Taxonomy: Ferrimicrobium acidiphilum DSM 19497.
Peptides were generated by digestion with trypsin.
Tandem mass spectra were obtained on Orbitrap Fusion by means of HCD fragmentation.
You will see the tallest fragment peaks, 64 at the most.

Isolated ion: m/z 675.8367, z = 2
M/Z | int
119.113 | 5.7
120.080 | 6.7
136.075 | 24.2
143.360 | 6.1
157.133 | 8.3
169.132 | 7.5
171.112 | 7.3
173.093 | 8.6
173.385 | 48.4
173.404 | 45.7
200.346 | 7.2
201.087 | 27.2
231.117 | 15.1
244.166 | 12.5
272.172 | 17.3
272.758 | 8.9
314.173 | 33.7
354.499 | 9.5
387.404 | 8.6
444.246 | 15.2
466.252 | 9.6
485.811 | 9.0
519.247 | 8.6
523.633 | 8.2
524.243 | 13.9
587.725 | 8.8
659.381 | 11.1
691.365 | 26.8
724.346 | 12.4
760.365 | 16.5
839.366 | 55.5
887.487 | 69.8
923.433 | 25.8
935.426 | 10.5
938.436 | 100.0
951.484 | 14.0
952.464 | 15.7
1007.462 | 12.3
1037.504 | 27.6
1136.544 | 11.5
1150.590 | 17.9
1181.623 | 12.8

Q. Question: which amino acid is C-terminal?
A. Residue: arginine (R).

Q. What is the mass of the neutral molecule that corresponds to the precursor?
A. Neutral mass: 1349.659 Da; formula: (m/z − 1.00728) × 2.

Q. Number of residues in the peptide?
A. Number of residues: 12.

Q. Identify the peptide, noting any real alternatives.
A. AELVVDEEGHPR
Probability: 99%

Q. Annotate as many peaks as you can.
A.
173.09	a2
201.09	b2
272.17	y2
314.17	b3
466.25	y4
724.35	y6
839.37	y7
938.44	y8
1037.50	y9
1150.59	y10

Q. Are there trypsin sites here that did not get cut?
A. There are none.

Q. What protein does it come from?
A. NADH-quinone oxidoreductase subunit I (nqo9, A0A0D8FXH4), residues 134 to 145.

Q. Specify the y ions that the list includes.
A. y2, y4, y6, y7, y8, y9 and y10.

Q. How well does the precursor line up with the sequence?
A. Taking 675.8360 as the calculated m/z, the error equals +1.0 ppm.